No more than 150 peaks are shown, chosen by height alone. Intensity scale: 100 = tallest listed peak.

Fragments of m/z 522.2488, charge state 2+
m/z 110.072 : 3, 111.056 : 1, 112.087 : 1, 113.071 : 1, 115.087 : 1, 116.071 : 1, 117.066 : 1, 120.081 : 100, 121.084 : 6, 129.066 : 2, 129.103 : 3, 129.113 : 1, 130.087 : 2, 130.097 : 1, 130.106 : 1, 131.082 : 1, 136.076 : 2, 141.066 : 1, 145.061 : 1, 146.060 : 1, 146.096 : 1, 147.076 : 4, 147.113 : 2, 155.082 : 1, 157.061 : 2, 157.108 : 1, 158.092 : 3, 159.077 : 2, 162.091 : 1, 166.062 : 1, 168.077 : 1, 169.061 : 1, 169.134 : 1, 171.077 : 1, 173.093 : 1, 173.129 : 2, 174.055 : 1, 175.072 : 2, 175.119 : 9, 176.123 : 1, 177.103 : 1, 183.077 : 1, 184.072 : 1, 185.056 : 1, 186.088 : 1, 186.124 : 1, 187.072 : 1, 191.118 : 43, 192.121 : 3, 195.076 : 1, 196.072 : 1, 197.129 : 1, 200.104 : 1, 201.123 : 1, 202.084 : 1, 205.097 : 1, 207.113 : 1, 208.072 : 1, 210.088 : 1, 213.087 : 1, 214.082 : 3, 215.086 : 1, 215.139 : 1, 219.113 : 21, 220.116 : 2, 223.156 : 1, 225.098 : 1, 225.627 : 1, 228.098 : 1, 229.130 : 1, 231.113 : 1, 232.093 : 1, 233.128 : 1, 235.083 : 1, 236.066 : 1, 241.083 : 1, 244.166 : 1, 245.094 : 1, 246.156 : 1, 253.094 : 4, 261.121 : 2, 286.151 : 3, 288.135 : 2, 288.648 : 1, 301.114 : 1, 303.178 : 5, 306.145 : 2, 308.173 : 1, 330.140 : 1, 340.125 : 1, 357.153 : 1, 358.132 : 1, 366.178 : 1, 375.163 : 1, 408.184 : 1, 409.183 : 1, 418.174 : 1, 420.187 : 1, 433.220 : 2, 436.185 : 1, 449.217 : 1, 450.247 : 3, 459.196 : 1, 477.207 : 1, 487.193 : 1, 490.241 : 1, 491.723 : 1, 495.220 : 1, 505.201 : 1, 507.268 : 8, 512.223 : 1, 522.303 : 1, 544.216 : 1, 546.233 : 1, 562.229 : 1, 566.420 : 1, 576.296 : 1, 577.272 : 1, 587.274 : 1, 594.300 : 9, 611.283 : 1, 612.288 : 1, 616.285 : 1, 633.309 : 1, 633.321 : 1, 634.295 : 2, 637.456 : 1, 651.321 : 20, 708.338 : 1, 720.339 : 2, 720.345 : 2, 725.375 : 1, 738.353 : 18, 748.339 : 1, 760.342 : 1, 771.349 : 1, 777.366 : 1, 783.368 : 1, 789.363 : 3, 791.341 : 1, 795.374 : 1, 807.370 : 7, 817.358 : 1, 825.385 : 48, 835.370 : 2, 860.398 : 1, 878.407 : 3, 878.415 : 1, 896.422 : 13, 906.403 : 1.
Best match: FASSGSGFGAR
Confidence in the match: near certain
Alternatives: nothing close
PTMs: none; Elemental formula: C45H66N14O15; Mass error: -0.2 ppm; Bonds covered: 10 of 10; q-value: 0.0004; From protein: RNA helicase (LOC118262446, A0A9R0EEX5); Location: 676-686; Species: Spodoptera frugiperda; Neutral mass: 1042.483 Da
Explained peaks: 112.087 immonium R-NH3, 117.066 SG-CO internal, 120.081 immonium F, 121.084 immonium F M+1, 129.066 GA internal, 129.113 immonium R, 131.082 AS-CO internal, 141.066 AS-H2O internal, 145.061 SG internal, 147.076 SS-CO internal, 157.061 SS-H2O internal, 157.108 y1-H2O+, 158.092 y1-NH3+, 159.077 AS internal, 175.072 SS internal, 175.119 y1+, 176.123 y1+ M+1, 177.103 GF-CO internal, 184.072 GSG-H2O internal, 191.118 a2+, 192.121 a2+ M+1, 202.084 GSG internal, 205.097 GF internal, 214.082 SSG-H2O internal, 215.086 SSG-H2O internal M+1, 219.113 b2+, 220.116 b2+ M+1, 229.130 y2-NH3+, 232.093 SSG internal, 246.156 y2+, 286.151 y3-NH3+, 288.135 b3-H2O+, 288.648 y6-H2O++, 303.178 y3+, 306.145 b3+, 375.163 b4-H2O+, 433.220 y4-NH3+, 450.247 y4+, 490.241 y5-NH3+, 507.268 y5+, 577.272 y6-NH3+, 594.300 y6+, 633.309 y7-H2O+, 634.295 y7-NH3+, 651.321 y7+, 720.345 y8-H2O+, 738.353 y8+, 807.370 y9-H2O+, 825.385 y9+, 878.407 y10-H2O+, 896.422 y10+

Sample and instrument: Species in the dataset: Spodoptera frugiperda and Trichoplusia ni. The proteins were cleaved with trypsin. Fragments with a clear isotope pattern were recalculated as singly charged ions.